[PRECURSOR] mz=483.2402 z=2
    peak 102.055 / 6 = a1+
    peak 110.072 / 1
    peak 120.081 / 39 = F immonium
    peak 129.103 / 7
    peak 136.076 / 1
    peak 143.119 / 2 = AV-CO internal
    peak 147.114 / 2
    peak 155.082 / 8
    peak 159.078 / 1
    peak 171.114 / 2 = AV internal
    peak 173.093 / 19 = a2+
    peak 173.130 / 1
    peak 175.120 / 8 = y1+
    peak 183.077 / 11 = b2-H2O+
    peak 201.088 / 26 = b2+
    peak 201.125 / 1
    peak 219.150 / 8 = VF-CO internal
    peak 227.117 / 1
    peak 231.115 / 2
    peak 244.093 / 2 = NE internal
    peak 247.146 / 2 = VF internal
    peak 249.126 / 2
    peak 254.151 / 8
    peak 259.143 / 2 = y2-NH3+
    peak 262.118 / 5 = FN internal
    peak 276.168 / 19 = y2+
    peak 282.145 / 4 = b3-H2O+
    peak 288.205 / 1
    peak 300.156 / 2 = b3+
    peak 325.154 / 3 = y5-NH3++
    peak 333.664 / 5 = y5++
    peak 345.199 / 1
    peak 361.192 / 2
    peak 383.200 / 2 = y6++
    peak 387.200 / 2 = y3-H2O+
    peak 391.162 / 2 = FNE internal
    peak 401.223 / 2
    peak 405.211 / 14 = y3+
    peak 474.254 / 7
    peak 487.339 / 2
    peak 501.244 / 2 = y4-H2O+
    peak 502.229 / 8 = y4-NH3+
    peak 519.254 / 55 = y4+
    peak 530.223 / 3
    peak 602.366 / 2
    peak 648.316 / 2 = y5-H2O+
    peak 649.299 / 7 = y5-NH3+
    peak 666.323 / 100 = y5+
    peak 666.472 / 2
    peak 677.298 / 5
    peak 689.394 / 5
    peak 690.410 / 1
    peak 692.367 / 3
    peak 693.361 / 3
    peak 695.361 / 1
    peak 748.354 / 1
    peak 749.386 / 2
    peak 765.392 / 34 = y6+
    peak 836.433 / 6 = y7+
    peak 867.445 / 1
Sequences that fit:
1. EAVFNETR	secure
Formula: C41H64N12O15; Error: +4.6 ppm; Residues whose order the peaks leave open: none

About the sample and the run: The sample comes from Desulfofundulus sp. TPOSR. Recorded for this sample: strain: TPOSR (DSM 110707); genome: GCF_011393055.1; material: cells; treatment: lactate (20 mM) as electron donor; time: mid-exponential phase. Peptides were produced with trypsin as the protease. Measured on Orbitrap Exploris 480 (HCD).